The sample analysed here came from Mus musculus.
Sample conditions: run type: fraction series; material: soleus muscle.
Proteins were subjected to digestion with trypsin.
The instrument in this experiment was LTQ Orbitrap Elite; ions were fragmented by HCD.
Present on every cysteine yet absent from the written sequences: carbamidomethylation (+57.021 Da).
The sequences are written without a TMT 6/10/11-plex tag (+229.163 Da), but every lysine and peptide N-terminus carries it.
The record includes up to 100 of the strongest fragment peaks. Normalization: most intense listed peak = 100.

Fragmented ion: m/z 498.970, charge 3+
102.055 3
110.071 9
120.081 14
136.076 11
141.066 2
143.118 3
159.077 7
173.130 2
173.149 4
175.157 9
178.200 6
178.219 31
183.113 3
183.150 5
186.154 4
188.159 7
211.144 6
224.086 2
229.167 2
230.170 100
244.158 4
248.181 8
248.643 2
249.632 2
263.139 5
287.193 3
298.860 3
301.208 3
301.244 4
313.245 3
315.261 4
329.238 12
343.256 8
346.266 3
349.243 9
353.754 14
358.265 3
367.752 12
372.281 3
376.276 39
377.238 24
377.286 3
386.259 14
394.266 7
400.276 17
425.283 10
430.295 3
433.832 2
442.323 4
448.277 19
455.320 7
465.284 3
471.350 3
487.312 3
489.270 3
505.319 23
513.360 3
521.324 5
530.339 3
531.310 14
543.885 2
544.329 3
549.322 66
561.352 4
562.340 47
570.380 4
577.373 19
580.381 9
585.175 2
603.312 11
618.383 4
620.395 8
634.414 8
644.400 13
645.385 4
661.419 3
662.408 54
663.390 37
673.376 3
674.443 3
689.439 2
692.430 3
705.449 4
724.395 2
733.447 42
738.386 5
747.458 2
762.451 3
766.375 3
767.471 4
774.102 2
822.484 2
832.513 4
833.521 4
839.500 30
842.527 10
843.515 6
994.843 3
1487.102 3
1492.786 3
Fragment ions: 376.276 y1 | 505.319 y2 | 562.340 y3 | 663.390 y4 | 762.451 y5 | 377.238 b1 | 448.277 b2 | 549.322 b3 | 662.408 b4 | 733.447 b5 | 832.513 b6 | 358.265 y1-H2O | 487.312 y2-H2O | 244.158 y2-H2O++ | 544.329 y3-H2O | 645.385 y4-H2O | 465.284 y7-NH3++ | 531.310 b3-H2O | 644.400 b4-H2O | 349.243 a1 | 521.324 a3 | 634.414 a4 | 705.449 a5 | 141.066 internal TG-H2O | 159.077 internal TG | 102.055 imm(E) | 120.081 imm(F) | 230.170 whole tag
Suggested sequence: FATIAVTGEK
How sure: 99%
Formula: C63[13C]8H117N13[15N]2O19 | Calculated monoisotopic mass: 1493.8859 Da | Explained intensity: 56% | Source protein: Myosin-1 (Myh1, Q5SX40) | Residues: 196-205 | Organism: Mus musculus | Observed mass: 1493.888 Da | Cleavage: one end was not made by the enzyme | Residues whose order the peaks leave open: none